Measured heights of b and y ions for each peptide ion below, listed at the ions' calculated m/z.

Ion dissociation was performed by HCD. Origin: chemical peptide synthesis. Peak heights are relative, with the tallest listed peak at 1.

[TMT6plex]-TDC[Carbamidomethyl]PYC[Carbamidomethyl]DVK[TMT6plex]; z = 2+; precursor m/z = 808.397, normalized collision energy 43
(331.218, 0.23) <b1+>
(376.276, 0.47) <y1+>
(446.245, 1.00) <b2+>
(475.344, 0.52) <y2+>
(590.371, 0.09) <y3+>
(606.275, 0.25) <b3+>
(703.328, 0.05) <b4+>
(750.402, 0.09) <y4+>
(866.392, 0.04) <b5+>
(913.465, 0.04) <y5+>
(1010.518, 0.08) <y6+>
(1026.422, 0.02) <b6+>
(1141.449, 0.12) <b7+>
(1170.548, 0.02) <y7+>
(1285.575, 0.01) <y8+>

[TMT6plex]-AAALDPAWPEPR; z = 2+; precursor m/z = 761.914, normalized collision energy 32
(175.119, 0.03) <y1+>
(272.172, 0.37) <y2+>
(301.207, 0.12) <b1+>
(372.244, 0.10) <b2+>
(443.282, 0.12) <b3+>
(498.267, 0.07) <y4+>
(556.366, 0.08) <b4+>
(671.393, 0.98) <b5+>
(684.346, 0.02) <y5+>
(839.482, 0.09) <b7+>
(852.436, 1.00) <y7+>
(967.463, 0.02) <y8+>
(1025.562, 0.06) <b8+>
(1080.547, 0.02) <y9+>
(1151.584, 0.02) <y10+>
(1222.621, 0.04) <y11+>
(1251.657, 0.04) <b10+>

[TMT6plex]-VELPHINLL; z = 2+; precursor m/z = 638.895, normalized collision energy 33
(245.186, 0.03) <y2+>
(329.239, 0.03) <b1+>
(359.229, 0.02) <y3+>
(403.242, 0.94) <b5++>
(458.281, 0.09) <b2+>
(459.784, 0.26) <b6++>
(472.313, 0.01) <y4+>
(516.806, 1.00) <b7++>
(571.365, 0.34) <b3+>
(573.348, 0.33) <b8++>
(609.372, 0.01) <y5+>
(668.418, 0.10) <b4+>
(706.425, 0.03) <y6+>
(805.477, 0.18) <b5+>
(918.561, 0.03) <b6+>